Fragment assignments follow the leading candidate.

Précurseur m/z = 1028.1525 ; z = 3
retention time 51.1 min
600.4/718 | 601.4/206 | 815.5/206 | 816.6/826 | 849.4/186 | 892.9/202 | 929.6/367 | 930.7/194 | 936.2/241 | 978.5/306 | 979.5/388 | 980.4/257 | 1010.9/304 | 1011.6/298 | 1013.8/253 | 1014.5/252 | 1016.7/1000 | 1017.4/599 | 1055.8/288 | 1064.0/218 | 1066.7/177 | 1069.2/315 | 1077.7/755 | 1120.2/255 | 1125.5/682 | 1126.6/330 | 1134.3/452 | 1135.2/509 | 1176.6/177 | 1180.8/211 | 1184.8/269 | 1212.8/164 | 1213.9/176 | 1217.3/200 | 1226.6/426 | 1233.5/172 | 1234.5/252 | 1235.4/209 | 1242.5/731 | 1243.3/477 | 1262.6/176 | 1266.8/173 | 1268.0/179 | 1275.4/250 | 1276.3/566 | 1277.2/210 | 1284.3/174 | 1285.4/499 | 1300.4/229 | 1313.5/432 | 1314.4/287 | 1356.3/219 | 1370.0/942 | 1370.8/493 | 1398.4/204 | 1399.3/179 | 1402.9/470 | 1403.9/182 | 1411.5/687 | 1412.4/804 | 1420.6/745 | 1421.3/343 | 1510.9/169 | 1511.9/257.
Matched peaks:
- 816.6: y8
- 929.6: y9
- 1066.7: y10
- 1180.8: y11
- 1510.9: y14
- 892.9: y16++
- 936.2: y17++
- 979.5: y18++
- 1242.5: y22++
- 600.4: b5
- 815.5: b7
- 978.5: b8
- 1125.5: b9
- 1212.8: b10
- 1077.7: b18++
- 1134.3: b19++
- 1184.8: b20++
- 1313.5: b23++
- 1370.0: b24++
- 1420.6: b25++
- 601.4: b5 13C
- 930.7: y9 13C
- 1126.6: b9 13C
Proposed sequence: NRDVDSQYFSSSWSNENHITTVGITPK
Match confidence: 0.99
Other candidates: nothing close
Mods: none | Calculated monoisotopic mass: 3081.4428 Da | Share of listed intensity explained: 42% | Stretches of unproven order: N1-D5, S6-Q7, S12-W13, S14-E16, T21-G23, P26-K27

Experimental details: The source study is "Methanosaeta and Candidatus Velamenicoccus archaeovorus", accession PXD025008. Conditions of this sample: run type: fraction series; organism: Methanosaeta and Candidatus Velamenicoccus archaeovorus (enrichment culture); material: cells; medium: methanogenic medium with limonene as carbon source; extract: 10 000 S pellet (10kS cells); fraction: gel slice 04. Cleavage enzyme: trypsin. Acquisition details: instrument LTQ Orbitrap Velos, fragmentation CID. Fragment m/z values are accurate only to about 0.5.